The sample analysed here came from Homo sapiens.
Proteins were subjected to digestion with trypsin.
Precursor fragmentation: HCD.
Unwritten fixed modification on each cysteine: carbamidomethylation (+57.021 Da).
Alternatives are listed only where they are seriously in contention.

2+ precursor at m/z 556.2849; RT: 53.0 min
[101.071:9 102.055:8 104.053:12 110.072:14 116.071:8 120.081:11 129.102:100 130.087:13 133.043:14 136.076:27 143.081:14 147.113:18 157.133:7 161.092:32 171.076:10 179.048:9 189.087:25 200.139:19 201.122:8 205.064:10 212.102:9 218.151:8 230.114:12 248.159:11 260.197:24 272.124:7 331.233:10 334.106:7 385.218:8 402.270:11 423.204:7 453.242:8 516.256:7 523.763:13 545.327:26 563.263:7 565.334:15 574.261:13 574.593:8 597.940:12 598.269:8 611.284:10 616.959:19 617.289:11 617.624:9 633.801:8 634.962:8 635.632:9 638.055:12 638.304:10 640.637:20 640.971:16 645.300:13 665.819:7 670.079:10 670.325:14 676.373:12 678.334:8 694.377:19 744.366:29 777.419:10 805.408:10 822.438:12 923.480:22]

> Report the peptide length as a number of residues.
Residue count: 10.

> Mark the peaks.
y2+ +KI 260.197
y3+ +A 331.233
y4+ +A 402.270
y5+ +Y 565.334
y6+ +E 694.377
y7+ +Q 822.438
y8+ +T 923.480
b2+ +TS 189.087
y7-NH3+ 805.408
y8-H2O++ 453.242
b2-H2O+ 171.076
b3-H2O+ 272.124
a2+ 161.092
imm Q 101.071
imm E 102.055
imm Y 136.076

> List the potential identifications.
TSTQEYAAKI
Est. probability: 0.99

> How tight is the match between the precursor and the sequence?
We calculate m/z 556.2851, so the error is -0.4 ppm.

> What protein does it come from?
Calcium/calmodulin-dependent protein kinase type II subunit gamma (CAMK2G, Q13555), residues 35 to 44.

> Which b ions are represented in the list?
b2.

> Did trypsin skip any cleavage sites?
Uncut after K9; total 1.